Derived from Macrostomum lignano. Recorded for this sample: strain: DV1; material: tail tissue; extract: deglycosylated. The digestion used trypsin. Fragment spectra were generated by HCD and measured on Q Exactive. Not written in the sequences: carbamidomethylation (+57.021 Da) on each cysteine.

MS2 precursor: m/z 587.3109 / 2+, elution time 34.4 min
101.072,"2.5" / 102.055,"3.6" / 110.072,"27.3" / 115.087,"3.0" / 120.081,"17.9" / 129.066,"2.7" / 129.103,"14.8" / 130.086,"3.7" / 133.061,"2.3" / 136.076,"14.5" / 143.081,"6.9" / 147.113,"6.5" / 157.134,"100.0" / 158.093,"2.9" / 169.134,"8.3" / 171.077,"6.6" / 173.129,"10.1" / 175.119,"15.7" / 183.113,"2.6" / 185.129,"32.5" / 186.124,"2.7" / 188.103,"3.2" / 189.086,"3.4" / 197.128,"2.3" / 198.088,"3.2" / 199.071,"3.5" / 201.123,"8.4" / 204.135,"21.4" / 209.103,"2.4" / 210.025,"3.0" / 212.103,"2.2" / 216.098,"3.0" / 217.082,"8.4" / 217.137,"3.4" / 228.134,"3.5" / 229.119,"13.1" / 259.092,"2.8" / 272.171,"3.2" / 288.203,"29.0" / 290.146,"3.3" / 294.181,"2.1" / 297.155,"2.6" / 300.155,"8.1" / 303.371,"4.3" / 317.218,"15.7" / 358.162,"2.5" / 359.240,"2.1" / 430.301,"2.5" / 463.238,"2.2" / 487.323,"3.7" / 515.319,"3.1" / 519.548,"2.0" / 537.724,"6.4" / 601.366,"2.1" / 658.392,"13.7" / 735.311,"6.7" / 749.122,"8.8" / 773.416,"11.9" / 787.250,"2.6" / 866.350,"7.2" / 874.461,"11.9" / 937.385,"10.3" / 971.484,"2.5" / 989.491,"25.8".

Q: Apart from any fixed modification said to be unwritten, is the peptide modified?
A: No modifications to list.

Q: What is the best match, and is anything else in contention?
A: ALDTDGNGLLGK [99%]

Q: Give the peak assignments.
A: y1-H2O (129.10); y1-NH3 (130.09); y1 (147.11); a2 (157.13); b2 (185.13); y2-H2O (186.12); DT-CO internal (189.09); DT-H2O internal (199.07); LD-CO internal (201.12); y2 (204.14); DT internal (217.08); LD internal (229.12); b3 (300.16); y3 (317.22); y4 (430.30); y5 (487.32); y6 (601.37); y7 (658.39); y8 (773.42); y9 (874.46); y10-H2O (971.48); y10 (989.49)

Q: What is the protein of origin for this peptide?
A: EF-hand domain-containing protein (BOX15_Mlig022284g1, A0A267EEY6), residues 111 to 122; the same sequence is also encoded elsewhere (other genes: 2).

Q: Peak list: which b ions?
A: b2 and b3.